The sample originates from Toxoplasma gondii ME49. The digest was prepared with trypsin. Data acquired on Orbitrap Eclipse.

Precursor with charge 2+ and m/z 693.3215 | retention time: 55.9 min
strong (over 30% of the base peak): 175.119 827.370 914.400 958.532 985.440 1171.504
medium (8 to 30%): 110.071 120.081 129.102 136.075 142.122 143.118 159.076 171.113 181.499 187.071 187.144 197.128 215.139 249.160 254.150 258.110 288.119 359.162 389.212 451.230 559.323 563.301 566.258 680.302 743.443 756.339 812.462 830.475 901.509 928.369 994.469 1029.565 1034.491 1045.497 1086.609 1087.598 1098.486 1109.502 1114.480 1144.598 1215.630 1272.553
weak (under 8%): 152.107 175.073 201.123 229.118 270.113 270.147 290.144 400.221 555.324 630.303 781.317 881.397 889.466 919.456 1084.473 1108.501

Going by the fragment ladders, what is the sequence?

The precursor at m/z 693.3215, charge 2+, has a neutral mass of 1384.628 Da.

y series, C-terminal residue first, counted from water plus a proton (19.018):
y1 175.119: +156.101 = R
y3 451.230: +276.111 = tentatively E + F, order unknown
y4 566.258: +115.028 = D
y5 680.302: +114.044 = N
y6 827.370: +147.068 = F
y7 914.400: +87.030 = S
y8 985.440: +71.040 = A
y9 1114.480: +129.040 = E
y10 1171.504: +57.024 = G
y11 1272.553: +101.049 = T
Last y -> MH+ (whole peptide): 113.08 = L/I

Putting the steps together: LTGEASFND<276.111>R. This is not a full sequence. Each L may be isoleucine.

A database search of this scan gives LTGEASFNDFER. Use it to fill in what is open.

- FE: calculated 276.111, observed 276.111
The peptide's calculated mass is 1384.626 Da.

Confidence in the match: near certain, 99%
Matched peaks:
175.12  y1
451.23  y3
566.26  y4
680.30  y5
827.37  y6
914.40  y7
985.44  y8
1114.48  y9
1171.50  y10
1272.55  y11
215.14  b2
197.13  b2-H2O
254.15  b3-H2O
187.14  a2
159.08  internal TG
187.07  internal GE
258.11  internal GEA
288.12  internal TGE
120.08  immonium F